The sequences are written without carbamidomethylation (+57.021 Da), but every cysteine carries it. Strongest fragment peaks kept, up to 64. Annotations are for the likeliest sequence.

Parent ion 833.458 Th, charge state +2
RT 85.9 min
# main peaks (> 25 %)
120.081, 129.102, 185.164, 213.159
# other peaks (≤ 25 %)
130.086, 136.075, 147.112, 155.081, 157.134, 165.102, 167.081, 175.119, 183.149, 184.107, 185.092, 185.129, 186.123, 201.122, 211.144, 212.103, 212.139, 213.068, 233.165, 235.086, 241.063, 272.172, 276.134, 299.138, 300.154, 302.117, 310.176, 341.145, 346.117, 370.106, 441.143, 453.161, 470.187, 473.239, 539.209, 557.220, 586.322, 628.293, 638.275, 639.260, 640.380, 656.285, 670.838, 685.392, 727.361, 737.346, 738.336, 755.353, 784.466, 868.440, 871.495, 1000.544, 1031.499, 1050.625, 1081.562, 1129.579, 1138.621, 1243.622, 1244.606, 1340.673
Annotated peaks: y1-H2O (129.102); y1-NH3 (130.086); immonium Y (136.075); y1 (147.112); internal IP-CO (183.149); internal PN-CO (184.107); a2 (185.164); internal IP (211.144); internal PN (212.103); b2 (213.159); y2 (310.176); internal PNE (341.145); internal PNEE (470.187); y3 (473.239); internal PNEES (557.220); y4 (586.322); internal PNEESV (656.285); y11++ (670.838); y5 (685.392); y6 (784.466); y7 (871.495); y8 (1000.544); y9 (1129.579); y10 (1243.622); y11 (1340.673)
Best match: IVIPNEESVVIYYK [0.99]
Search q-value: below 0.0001

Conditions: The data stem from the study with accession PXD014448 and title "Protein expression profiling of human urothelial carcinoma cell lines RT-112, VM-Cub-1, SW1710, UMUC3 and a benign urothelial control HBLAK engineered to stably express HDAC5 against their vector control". Source organism: Homo sapiens. Sample conditions: strain: UM-UC-3; material: cultured cells; genotype: empty vector control; health: urothelial carcinoma; medium: DMEM GlutaMAX with 10% fetal calf serum. Digested with trypsin. The spectra come from Q Exactive, and fragmentation was by HCD.